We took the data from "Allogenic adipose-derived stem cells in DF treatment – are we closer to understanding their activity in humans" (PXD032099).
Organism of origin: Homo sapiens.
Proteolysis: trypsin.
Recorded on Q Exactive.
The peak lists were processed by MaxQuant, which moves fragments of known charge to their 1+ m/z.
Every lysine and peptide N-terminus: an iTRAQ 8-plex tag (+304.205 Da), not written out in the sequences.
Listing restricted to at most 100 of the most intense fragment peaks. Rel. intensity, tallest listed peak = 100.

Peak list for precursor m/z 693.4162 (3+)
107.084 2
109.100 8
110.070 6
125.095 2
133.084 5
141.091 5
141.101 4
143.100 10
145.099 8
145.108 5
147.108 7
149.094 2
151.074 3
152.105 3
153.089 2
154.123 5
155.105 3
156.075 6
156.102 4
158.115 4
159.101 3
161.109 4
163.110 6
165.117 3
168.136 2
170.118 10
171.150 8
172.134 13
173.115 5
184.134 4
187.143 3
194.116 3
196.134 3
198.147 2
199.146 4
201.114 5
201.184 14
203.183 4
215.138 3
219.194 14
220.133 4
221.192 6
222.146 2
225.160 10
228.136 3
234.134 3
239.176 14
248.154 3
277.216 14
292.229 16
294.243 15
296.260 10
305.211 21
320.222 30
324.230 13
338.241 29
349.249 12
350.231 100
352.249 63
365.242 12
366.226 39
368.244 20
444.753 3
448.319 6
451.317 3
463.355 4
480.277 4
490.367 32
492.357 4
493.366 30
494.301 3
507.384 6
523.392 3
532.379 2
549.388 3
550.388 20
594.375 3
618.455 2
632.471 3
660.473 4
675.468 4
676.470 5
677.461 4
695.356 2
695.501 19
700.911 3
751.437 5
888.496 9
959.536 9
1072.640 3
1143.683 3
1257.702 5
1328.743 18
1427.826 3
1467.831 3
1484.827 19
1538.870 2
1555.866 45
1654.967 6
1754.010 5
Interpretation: AQAEALALQASLRK
Assignment confidence: 90%
PTMs: only the fixed ones
Formula: C77[13C]14H160N26[15N]2O26
Mass error: -9.7 ppm
Intensity explained: 11%
Bonds covered: 4 of 13
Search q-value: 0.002
Organism: Homo sapiens
Measured neutral mass: 2077.227 Da
Ions assigned:
- 451.317: y1
- 888.496: b6
- 959.536: b7
- 1072.640: b8
- 352.249: y3-17^2
- 305.211: cleaved tag